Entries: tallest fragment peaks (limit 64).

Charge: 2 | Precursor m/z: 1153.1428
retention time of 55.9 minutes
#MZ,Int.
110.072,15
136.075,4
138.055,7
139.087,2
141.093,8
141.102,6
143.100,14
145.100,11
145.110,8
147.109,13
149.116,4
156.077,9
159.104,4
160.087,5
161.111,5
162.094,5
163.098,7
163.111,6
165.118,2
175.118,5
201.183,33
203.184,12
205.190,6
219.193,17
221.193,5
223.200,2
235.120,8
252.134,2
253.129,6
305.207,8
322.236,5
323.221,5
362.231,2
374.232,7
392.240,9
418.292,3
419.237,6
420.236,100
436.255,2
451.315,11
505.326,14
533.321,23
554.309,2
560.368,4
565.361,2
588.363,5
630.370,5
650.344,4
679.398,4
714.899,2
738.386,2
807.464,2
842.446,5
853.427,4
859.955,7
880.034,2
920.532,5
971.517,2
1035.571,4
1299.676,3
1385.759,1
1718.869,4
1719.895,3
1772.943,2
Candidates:
  [iTRAQ8plex]-DLPPDTTLLDLQNNK[iTRAQ8plex], almost certain
Modifications: an iTRAQ 8-plex tag on the N-terminus and an iTRAQ 8-plex tag on K15 | Formula: C87[13C]14H169N25[15N]2O33 | Explained intensity: 38% | Cleavages seen: 10 of 14 | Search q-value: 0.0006 | Organism: Homo sapiens
Matched peaks: {"b1": 420.236, "b2": 533.321, "a2": 505.326, "y1": 451.315, "a1": 392.240, "y5": 920.532, "b3": 630.370, "b5": 842.446, "y3": 679.398, "y6": 1035.571, "y2": 565.361, "y13": 1772.943, "y4": 807.464, "b10": 1385.759}

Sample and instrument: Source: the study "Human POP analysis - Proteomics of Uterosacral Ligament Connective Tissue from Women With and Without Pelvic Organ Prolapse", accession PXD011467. The sample was taken from Homo sapiens. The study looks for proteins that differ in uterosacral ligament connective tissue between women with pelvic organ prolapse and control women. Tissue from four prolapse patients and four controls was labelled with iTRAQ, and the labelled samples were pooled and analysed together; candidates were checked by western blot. Conditions of this sample: material: uterosacral ligament connective tissue. Protein cleavage by trypsin. Tandem mass spectra were obtained on Q Exactive.